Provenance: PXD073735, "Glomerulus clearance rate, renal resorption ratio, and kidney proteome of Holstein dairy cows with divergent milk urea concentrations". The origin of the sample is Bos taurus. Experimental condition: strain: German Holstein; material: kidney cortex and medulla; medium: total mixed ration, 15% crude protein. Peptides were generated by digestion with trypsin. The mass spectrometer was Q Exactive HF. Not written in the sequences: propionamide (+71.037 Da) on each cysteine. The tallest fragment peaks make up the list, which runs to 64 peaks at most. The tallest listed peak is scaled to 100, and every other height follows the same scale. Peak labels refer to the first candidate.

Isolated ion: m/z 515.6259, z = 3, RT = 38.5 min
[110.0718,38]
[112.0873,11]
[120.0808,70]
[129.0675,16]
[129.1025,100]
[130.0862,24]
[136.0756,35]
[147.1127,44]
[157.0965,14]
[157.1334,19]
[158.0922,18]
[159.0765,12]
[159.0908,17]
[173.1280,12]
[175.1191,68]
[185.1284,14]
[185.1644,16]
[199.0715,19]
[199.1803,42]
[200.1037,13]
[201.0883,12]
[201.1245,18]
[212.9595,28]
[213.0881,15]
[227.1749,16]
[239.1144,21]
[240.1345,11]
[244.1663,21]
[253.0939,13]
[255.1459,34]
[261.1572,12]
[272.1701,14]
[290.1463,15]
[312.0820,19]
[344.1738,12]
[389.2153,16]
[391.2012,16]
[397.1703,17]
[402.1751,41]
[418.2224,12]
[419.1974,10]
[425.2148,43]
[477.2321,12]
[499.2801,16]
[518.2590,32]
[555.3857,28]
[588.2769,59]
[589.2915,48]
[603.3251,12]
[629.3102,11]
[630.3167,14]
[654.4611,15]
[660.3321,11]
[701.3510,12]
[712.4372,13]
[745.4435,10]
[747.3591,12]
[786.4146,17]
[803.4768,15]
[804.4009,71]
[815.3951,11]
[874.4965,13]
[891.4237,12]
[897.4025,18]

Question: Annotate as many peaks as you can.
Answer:
175.12 y1+
290.15 y2+
389.22 y3+
518.26 y4+
589.29 y5+
660.33 y6+
747.36 y7+
891.42 y9+
555.39 b5+
654.46 b6+
158.09 y1-NH3+
112.09 imm. R-NH3

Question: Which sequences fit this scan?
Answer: KIVTLVSGSAAEVDR
Certainty: 99%

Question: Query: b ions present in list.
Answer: b5 and b6.